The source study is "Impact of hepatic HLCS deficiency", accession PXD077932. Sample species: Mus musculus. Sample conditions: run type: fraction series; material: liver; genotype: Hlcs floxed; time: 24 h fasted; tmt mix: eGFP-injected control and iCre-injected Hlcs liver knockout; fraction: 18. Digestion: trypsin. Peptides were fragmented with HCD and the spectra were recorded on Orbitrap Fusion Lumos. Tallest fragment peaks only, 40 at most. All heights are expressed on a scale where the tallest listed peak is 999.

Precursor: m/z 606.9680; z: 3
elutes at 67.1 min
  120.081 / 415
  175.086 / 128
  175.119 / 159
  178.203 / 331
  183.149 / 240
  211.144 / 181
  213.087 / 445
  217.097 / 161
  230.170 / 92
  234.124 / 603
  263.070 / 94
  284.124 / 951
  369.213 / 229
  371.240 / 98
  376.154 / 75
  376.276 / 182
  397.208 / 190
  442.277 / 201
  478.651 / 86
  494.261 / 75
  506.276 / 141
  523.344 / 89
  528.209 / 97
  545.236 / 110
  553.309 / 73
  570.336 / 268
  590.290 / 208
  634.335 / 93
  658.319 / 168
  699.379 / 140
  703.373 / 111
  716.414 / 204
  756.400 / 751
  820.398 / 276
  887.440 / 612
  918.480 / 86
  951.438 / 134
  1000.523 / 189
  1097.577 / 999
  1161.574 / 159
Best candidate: NFPDAIPLMGEQALM(+15.99)R
Confidence: good, 90%
PTMs: oxidation on M15
Formula: C79H127N21O24S2
Mass error: +1.0 ppm
Intensity explained: 69%
Bonds covered: 7 of 15
Order not shown by the fragments: N1-A5, P7-L8, G10-E11, A13-M15
Fragment ions:
- y1, 175.12
- y4, 506.28
- y5, 634.34
- y7, 820.40
- y8, 951.44
- y10, 1161.57
- b5, 545.24
- b6, 658.32
- y3-CH4SO, 371.24
- y4-CH4SO, 442.28
- y5-CH4SO, 570.34
- y6-CH4SO, 699.38
- y7-CH4SO, 756.40
- y8-CH4SO, 887.44
- y9-CH4SO, 1000.52
- y10-CH4SO, 1097.58
- b5-NH3, 528.21
- a2, 234.12
- int. PDA, 284.12
- int. PDAI, 397.21
- int. PDAIP, 494.26
- Imm-F, 120.08